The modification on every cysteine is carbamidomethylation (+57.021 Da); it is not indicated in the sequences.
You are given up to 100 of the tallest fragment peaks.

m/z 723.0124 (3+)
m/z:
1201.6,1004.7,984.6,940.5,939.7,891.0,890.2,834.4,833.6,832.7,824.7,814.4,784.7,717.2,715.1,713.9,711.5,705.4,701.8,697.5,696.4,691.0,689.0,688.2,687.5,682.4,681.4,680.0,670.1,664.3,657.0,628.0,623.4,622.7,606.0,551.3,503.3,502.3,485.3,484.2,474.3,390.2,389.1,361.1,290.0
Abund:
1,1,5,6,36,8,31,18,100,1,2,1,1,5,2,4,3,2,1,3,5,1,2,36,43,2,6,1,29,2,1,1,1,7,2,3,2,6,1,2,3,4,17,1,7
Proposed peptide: CEVIPENDCAWIEIYKK (90%)
Chemical formula: C96H147N23O30S2; Intensity explained: 69%; Bond coverage: 6 of 16; Stretches of unproven order: P5-W11, I12-E13, I14-K17
Peaks accounted for:
* 551.3 = y(4)
* 833.6 = y(13)^2
* 890.2 = y(14)^2
* 939.7 = y(15)^2
* 670.1 = y(16)^3
* 290.0 = b(2)
* 389.1 = b(3)
* 502.3 = b(4)
* 687.5 = b(11)^2
* 711.5 = y(11)-H2O^2
* 474.3 = a(4)
* 717.2 = precursor-H2O^3
* 390.2 = b(3) iso1
* 503.3 = b(4) iso1

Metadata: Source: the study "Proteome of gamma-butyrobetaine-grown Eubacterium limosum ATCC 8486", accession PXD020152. Organism of origin: Eubacterium limosum. The sample: strain: ATCC 8486; genome: CP019962.1; material: cells; treatment: gamma-butyrobetaine as growth substrate; dose: 50 mM; medium: defined anaerobic low salt medium. Proteolysis was carried out with trypsin. The spectra were recorded on Orbitrap Fusion. Fragment m/z values are accurate only to about 0.5.